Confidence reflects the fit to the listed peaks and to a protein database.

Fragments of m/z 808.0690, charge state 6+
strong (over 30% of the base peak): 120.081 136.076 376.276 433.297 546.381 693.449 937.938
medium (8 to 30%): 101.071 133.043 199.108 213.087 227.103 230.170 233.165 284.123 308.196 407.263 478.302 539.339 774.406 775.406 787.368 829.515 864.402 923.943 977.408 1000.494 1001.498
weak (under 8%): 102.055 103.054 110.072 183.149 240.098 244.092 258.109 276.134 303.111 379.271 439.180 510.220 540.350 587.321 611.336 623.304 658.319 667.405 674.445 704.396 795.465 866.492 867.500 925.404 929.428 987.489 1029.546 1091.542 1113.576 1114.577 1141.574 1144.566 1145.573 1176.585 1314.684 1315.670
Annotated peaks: 101.071: immonium Q, 102.055: immonium E, 110.072: immonium H, 120.081: immonium F, 133.043: immonium C(cam), 199.108: internal PE-CO, 213.087: internal PD, 227.103: internal PE, 230.170: whole tag, 240.098: internal EQ-H2O, 244.092: b2, 258.109: internal EQ, 276.134: internal FQ, 284.123: internal PDA, 303.111: internal C(+57.02)AA, 308.196: internal PPL, 376.276: y1, 407.263: internal PPLV, 433.297: y2, 439.180: internal PEPD, 478.302: internal PPLVA, 510.220: internal PEPDA, 546.381: y3, 623.304: internal PEPDAL, 693.449: y4, 787.368: b11++, 864.402: b13++, 929.428: b14-NH3++, 937.938: b14++, 1091.542: b17++, 1176.585: b19++
Candidate sequences: {"NEC(+57.02)FLAHK(+229.16)DDNPGFPPLVAPEPDALC(+57.02)AAFQDNEQLFLGK(+229.16)": 0.90}
Modifications: carbamidomethylation on C3, a TMT 6/10/11-plex tag on K8, carbamidomethylation on C26 and a TMT 6/10/11-plex tag on K39 | Elemental formula: C212[13C]8H330N52[15N]2O65S2 | Share of listed intensity explained: 66% | Species: Canis lupus

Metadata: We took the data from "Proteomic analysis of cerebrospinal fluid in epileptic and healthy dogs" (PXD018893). Taxonomy: Canis lupus familiaris. Experimental condition: material: cerebrospinal fluid. The proteins were cleaved with trypsin. Analysis was carried out on Q Exactive Plus.